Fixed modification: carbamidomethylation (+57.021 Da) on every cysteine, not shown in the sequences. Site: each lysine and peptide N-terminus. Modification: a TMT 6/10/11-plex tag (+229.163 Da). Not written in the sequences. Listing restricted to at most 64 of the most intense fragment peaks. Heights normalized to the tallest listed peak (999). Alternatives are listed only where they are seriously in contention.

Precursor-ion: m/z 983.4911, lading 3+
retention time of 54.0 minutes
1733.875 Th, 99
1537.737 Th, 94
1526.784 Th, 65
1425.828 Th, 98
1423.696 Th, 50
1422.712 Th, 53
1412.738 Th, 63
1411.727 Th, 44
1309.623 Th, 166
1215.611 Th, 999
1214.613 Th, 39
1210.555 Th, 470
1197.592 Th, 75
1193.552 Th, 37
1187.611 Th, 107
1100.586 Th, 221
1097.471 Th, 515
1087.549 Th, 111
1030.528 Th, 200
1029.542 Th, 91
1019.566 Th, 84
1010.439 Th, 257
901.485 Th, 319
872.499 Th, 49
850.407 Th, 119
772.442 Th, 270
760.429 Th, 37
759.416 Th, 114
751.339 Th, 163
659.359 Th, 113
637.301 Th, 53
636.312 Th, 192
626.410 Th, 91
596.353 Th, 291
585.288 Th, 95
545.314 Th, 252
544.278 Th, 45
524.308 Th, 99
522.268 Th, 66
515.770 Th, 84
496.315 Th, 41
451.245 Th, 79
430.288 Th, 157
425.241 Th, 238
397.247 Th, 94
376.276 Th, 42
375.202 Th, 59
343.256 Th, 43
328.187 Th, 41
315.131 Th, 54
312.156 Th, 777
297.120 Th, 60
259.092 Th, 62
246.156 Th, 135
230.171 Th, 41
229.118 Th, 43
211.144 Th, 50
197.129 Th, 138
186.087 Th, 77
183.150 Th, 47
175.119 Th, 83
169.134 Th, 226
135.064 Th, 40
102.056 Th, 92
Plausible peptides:
- ISN(deam)GGLEEGQPVDLVLSCVDNFEAR	low
- LSN(deam)GGLEEGQPVDLVLSCVDNFEAR	low
These differ only by I and L, which have the same mass.
Measured neutral mass: 2947.451 Da
Annotated peaks for the first candidate:
ion	m/z
imm(E)	102.056
int(PV-CO)	169.134
y1	175.119
int(GQ)	186.087
int(PV)	197.129
int(DL)	229.118
cleaved tag	230.171
y2	246.156
int(EE)	259.092
int(EGQ-H2O)	297.120
int(PVD)	312.156
int(EGQ)	315.131
int(VDL)	328.187
b1	343.256
y3	375.202
int(PVDL)	425.241
b2	430.288
y4	522.268
int(PVDLV)	524.308
b3	545.314
y5	636.312
b5	659.359
y6	751.339
b6	772.442
y7	850.407
b7	901.485
y8	1010.439
b8	1030.528
b9	1087.549
y9	1097.471
a10	1187.611
b10-H2O	1197.592
y10	1210.555
b10	1215.611
y11	1309.623
b12	1411.727
b12 isotope	1412.738
y12	1422.712
y13	1537.737

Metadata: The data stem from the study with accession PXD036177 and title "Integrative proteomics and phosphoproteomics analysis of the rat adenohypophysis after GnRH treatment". Source organism: Rattus norvegicus. Experimental condition: material: adenohypophysis; multiplexed conditions: negative control and GnRH (gonadorelin) treated. Enzymatic digestion was performed using trypsin. Mass spectrometer: Q Exactive HF. Fragmentation method: HCD.